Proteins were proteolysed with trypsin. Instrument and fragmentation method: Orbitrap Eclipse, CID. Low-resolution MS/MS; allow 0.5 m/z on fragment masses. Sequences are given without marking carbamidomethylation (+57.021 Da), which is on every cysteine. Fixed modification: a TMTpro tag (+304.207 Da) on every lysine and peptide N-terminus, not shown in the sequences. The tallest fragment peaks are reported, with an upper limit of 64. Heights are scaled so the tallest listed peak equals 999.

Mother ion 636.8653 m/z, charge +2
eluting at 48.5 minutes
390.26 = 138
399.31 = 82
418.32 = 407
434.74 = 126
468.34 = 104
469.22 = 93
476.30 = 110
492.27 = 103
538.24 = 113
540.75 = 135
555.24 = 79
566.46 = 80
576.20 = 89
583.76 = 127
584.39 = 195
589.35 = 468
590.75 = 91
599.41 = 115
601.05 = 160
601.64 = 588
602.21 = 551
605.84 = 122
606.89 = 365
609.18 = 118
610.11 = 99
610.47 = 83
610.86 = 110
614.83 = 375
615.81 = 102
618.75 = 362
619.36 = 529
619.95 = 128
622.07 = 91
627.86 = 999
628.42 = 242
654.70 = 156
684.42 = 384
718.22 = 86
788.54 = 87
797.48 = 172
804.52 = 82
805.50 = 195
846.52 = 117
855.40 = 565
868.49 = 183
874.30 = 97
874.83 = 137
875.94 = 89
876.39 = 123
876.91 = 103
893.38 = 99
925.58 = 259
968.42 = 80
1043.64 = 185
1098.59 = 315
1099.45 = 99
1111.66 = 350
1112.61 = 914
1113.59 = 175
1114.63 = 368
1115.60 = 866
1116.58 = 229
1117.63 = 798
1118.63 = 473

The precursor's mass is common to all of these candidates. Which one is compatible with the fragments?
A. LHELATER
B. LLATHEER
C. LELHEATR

Option A. b and y ions matched to peaks: 12 for A, 4 for B and 6 for C.

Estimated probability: 0.99
Peak labels:
mz,ion
390.26,a1
418.32,b1
476.30,y4
555.24,b2
589.35,y5
627.86,prec-H2O++
684.42,b3
797.48,b4
855.40,y7
868.49,b5
1098.59,b7
1099.45,b7 iso1